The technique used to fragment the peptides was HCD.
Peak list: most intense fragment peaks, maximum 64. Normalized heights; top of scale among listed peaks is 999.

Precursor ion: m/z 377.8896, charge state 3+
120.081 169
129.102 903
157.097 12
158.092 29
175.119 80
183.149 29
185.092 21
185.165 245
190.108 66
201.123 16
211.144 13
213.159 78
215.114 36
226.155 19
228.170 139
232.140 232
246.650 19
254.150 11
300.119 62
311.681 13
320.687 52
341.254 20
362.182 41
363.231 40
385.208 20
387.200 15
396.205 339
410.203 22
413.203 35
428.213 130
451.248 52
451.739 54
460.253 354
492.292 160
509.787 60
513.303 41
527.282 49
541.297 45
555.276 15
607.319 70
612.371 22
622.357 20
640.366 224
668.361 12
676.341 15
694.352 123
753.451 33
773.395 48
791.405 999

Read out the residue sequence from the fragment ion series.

Precursor m/z 377.8896, charge 3+, neutral mass 1130.647 Da.

The y ions, taken from the C-terminus, build up from water plus a proton (19.018):
y1 175.119: +156.101 = R
y2 232.140: +57.021 = G
y4 492.292: +260.152 = a gap, perhaps F + L/I
y5 607.319: +115.027 = D
y6 694.352: +87.033 = S
y7 791.405: +97.053 = P
Remainder from the last y ion to MH+: 340.25 = an unresolved gap

For the b series, read from the N-terminus and start from a proton (1.007):
b2 213.159: +212.152 = a gap, perhaps L/I + V
b3 341.254: +128.095 = K
b(n) 640.366: +299.112 = an unresolved gap
b(n) 753.451: +113.085 = L/I
The last b ion falls 360.19 short of MH+ minus water, which corresponds to an unresolved gap

The complement of y 232.140 lies 147.07 from b 753.451: F

These singly charged ions give only part of the sequence: [gap 212.152]KPSDLFGR. Mass does not tell L from I, so L stands for either.

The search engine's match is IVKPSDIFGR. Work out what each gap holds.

212.152 Da is IV, whose residues add up to 212.152.
Peptide mass: 1130.645 Da (calculated).

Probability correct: 0.99
Annotated peaks:
  175.119 y1+
  232.140 y2+
  190.108 y3++
  492.292 y4+
  246.650 y4++
  607.319 y5+
  694.352 y6+
  791.405 y7+
  396.205 y7++
  460.253 y8++
  509.787 y9++
  213.159 b2+
  341.254 b3+
  640.366 b6+
  320.687 b6++
  753.451 b7+
  158.092 y1-NH3+
  215.114 y2-NH3+
  362.182 y3-NH3+
  676.341 y6-H2O+
  773.395 y7-H2O+
  387.200 y7-H2O++
  451.248 y8-H2O++
  451.739 y8-NH3++
  211.144 b4-NH3++
  622.357 b6-H2O+
  311.681 b6-H2O++
  185.165 a2+
  612.371 a6+
  157.097 internal PS-CO
  185.092 internal PS
  226.155 internal KP
  228.170 internal VK
  300.119 internal PSD
  413.203 internal PSDI
  428.213 internal KPSD
  120.081 Imm-F